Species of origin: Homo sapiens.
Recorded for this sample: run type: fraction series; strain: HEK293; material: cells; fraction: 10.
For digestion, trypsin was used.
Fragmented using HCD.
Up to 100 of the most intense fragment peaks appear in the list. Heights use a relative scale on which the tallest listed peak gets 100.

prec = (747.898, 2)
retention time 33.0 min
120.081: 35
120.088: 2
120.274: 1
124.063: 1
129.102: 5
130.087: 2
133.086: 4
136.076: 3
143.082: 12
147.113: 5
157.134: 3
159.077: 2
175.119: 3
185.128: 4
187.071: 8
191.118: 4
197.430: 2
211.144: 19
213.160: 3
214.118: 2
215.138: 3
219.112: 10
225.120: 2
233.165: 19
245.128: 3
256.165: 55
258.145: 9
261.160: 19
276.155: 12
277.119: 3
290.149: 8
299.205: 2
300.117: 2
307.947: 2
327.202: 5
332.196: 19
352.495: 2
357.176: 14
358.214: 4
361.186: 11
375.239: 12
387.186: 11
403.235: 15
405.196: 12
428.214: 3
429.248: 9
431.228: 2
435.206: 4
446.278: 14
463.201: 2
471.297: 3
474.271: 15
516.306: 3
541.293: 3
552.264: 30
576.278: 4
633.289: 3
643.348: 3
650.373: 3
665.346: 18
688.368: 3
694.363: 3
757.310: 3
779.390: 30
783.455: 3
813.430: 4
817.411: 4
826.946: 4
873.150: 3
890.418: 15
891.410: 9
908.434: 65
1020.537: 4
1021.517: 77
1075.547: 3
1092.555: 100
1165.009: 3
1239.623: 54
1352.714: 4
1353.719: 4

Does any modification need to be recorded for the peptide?
The answer is yes: deamidation on Q7.

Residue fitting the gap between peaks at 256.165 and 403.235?
Subtraction gives 147.070, which matches the residue mass of phenylalanine (F) (147.068).

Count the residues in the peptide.
Number of residues: 13.

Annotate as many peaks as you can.
immonium F 120.08 | y1-H2O 129.10 | y1-NH3 130.09 | b2 143.08 | y1 147.11 | int. AL-CO 157.13 | int. AL 185.13 | int. FA-CO 191.12 | int. FA 219.11 | int. LF-CO 233.17 | b3 256.17 | y2-H2O 258.15 | int. LF 261.16 | y2 276.16 | int. FE 277.12 | int. ALF 332.20 | int. LQ(+0.98)N 357.18 | a4 375.24 | y3-H2O 387.19 | b4 403.24 | y3 405.20 | int. ALQ(+0.98)N 428.21 | a5 446.28 | b5 474.27 | y4 552.26 | y5 665.35 | y6 779.39 | y7-H2O 890.42 | y7-NH3 891.41 | y7 908.43 | y8 1021.52 | y9 1092.56 | y10 1239.62 | y11 1352.71 | y11 M+1 1353.72

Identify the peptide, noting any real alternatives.
AALFALQ(+0.98)NLFEEK
Match probability: 95%